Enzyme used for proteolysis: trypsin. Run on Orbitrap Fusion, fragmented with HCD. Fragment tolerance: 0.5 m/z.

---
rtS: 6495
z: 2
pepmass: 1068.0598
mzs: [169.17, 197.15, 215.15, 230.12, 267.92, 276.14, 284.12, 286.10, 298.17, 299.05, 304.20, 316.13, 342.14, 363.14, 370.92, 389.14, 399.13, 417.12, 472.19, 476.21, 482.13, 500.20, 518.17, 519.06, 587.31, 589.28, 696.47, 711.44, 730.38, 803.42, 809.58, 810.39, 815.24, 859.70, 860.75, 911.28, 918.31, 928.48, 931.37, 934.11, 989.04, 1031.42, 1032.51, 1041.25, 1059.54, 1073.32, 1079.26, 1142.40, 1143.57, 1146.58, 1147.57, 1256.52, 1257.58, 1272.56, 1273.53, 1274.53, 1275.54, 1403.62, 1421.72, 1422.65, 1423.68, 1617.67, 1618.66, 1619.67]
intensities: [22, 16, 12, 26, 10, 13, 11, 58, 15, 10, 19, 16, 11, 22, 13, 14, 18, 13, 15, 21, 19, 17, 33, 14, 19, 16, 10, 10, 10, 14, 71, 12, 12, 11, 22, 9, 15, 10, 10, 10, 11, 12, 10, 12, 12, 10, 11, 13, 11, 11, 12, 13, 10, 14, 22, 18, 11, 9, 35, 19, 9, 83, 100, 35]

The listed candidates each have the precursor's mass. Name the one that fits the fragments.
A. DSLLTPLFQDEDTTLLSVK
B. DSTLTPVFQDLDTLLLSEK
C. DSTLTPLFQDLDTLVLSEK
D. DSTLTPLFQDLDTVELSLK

Option: B; peptide: DSTLTPVFQDLDTLLLSEK.

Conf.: 0.99
Marked peaks: y2 at 276.14; b3-H2O at 286.10; y3 at 363.14; a4 at 389.14; b4-H2O at 399.13; b4 at 417.12; y4 at 476.21; b5-H2O at 500.20; b5 at 518.17; b5+i at 519.06; a6 at 587.31; y5 at 589.28; y12^2 at 711.44; y7 at 803.42; y14^2 at 809.58; y8 at 918.31; y9 at 1031.42; y10 at 1146.58; y12 at 1421.72; y12+i at 1422.65; y14 at 1617.67; y14+i at 1618.66